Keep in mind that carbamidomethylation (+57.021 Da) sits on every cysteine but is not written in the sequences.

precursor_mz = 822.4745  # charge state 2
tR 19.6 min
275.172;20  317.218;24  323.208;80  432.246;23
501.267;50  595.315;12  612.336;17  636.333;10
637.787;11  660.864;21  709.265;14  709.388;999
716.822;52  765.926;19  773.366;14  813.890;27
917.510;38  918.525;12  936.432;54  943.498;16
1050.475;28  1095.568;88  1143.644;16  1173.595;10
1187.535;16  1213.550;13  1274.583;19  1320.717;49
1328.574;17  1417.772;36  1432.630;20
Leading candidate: ILPPKPESPALPEGAK
Match probability: 0.90
Modifications: none; Theoretical neutral mass: 1642.9294 Da; Precursor mass error: +3.1 ppm; Cleavages seen: 7 of 15; Protein: Uncharacterized protein (MXAN_0810, Q1DE50); Residues: 76-91; Measured neutral mass: 1642.934 Da; Order not fixed by the main ion series: P6-L11, P12-E13, G14-K16
Fragment annotation:
y14++ 709.39
y11+ 1095.57
int PPK 323.21
y5+ 501.27
y13+ 1320.72
y14+ 1417.77
y13++ 660.86
y3+ 275.17
y15++ 765.93
y12++ 612.34
int PPKPES 636.33

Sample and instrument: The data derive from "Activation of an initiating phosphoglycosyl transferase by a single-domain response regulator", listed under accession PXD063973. Species sampled: Myxococcus xanthus DK 1622. The sample: strain: DK1622 background; material: cells. Protease used: trypsin. Mass spectrometer: Orbitrap Exploris 480. Fragmentation method: HCD.